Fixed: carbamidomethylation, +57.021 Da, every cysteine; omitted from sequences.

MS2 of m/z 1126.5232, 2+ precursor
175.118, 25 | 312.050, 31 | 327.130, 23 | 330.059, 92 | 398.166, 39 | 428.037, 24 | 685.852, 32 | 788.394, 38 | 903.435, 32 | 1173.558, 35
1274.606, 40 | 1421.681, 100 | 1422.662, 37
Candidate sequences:
1) GNYPDNAVFTGNVDINQGNSR (0.90)
PTMs: none
Elemental formula: C94H142N30O35
Calculated mass: 2251.0254 Da
Intensity explained: 61%
Backbone bonds with an ion: 6 of 20
Neutral mass: 2251.032 Da
Residues the ladder does not order: G1-V8, G11-V13, I15-S20
Marked peaks: 175.118 = y(1); 327.130 = int PDN; 398.166 = int PDNA; 788.394 = y(7); 903.435 = y(8); 1173.558 = y(11); 1274.606 = y(12); 1421.681 = y(13)

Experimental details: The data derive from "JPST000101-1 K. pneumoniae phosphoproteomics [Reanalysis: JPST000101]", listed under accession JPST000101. The sample was obtained from Klebsiella pneumoniae. Sample conditions: extract: phosphopeptide enrichment. The proteins underwent trypsin digestion. Note that the instrument was TripleTOF 5600.